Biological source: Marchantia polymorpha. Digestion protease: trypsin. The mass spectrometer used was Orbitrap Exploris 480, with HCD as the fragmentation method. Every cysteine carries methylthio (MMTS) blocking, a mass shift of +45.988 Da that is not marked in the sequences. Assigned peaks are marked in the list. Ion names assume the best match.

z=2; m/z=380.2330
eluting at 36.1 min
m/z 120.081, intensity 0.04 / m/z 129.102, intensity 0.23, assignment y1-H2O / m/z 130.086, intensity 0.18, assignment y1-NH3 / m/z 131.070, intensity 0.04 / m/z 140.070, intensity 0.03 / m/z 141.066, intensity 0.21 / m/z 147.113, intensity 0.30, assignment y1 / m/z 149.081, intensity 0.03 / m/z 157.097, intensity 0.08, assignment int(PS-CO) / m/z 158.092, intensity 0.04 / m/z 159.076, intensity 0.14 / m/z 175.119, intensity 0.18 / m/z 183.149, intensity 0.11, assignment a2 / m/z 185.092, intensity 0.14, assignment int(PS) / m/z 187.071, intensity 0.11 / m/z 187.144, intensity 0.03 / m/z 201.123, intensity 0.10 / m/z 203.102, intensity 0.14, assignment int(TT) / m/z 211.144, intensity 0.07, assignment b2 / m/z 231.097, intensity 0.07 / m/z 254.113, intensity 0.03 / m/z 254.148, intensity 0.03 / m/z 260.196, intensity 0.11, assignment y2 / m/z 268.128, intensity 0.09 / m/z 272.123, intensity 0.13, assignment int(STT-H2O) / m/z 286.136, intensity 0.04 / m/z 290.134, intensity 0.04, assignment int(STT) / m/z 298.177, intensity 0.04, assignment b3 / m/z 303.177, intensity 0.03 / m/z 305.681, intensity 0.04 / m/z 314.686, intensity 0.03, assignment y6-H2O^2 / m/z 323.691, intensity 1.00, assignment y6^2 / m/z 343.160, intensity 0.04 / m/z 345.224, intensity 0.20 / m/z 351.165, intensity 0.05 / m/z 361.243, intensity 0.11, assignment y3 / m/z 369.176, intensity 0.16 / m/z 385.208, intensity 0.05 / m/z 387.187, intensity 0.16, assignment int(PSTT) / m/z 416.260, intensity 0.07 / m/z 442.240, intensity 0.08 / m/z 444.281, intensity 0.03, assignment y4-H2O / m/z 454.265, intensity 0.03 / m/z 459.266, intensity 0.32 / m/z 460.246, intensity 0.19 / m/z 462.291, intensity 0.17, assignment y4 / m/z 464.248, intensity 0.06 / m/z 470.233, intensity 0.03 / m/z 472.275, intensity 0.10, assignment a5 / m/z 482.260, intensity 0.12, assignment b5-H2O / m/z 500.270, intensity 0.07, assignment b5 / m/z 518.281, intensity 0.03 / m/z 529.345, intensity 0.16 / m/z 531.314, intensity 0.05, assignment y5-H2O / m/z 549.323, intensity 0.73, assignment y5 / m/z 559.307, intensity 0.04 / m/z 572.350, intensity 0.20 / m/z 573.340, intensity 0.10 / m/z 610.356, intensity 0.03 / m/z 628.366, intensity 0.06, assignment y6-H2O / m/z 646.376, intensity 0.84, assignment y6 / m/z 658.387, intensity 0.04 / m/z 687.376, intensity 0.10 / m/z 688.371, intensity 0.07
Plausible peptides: {"LPSTTLK": "99%"}
Molecular formula: C34H62N8O11
Matched intensity: 60%
Bonds covered: 6 of 6
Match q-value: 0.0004
Protein: thioredoxin-dependent peroxiredoxin (AXG93_4368s2330, A0A176VZF9)
Species: Marchantia polymorpha
Measured neutral mass: 758.451 Da